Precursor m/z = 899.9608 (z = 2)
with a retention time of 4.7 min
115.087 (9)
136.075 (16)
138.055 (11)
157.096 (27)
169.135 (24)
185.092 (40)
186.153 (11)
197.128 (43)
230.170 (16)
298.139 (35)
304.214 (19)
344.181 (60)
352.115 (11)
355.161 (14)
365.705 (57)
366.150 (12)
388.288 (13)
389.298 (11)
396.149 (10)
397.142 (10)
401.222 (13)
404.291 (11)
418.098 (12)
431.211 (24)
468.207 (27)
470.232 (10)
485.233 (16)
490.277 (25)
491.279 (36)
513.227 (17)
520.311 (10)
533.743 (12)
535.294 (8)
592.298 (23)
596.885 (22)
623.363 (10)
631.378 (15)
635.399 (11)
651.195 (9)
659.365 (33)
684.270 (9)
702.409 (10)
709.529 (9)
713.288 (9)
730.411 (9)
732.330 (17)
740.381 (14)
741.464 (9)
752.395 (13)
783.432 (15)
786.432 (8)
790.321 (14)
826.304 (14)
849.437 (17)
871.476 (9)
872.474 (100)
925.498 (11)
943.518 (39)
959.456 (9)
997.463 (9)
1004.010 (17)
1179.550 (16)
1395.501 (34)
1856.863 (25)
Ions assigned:
- 298.139: EPA internal
- 344.181: y3
- 355.161: PEAG internal
- 431.211: y4
- 491.279: b2
- 513.227: PEAGAS internal
- 659.365: b4
- 702.409: a5
- 730.411: b5
- 783.432: b6-H2O
- 872.474: b7
- 925.498: b8-H2O
- 943.518: b8
Leading candidate: [TMTpro]-GEPAAAAAPEAGASPVE
ID confidence: good, 85%
Close rivals: none
Mods: a TMTpro tag on the N-terminus | Calculated monoisotopic mass: 1797.9069 Da | Mass error: +0.1 ppm | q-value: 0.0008 | Source protein: Myristoylated alanine-rich C-kinase substrate (MARCKS, P29966) | Species: Homo sapiens

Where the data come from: The biological material was derived from Homo sapiens. Experimental condition: run type: fraction series; material: spinal cord tissue; extract: high-pH reversed-phase peptide fraction; fraction: 23. Protein cleavage by trypsin. How were the spectra acquired? On Orbitrap Astral, using HCD.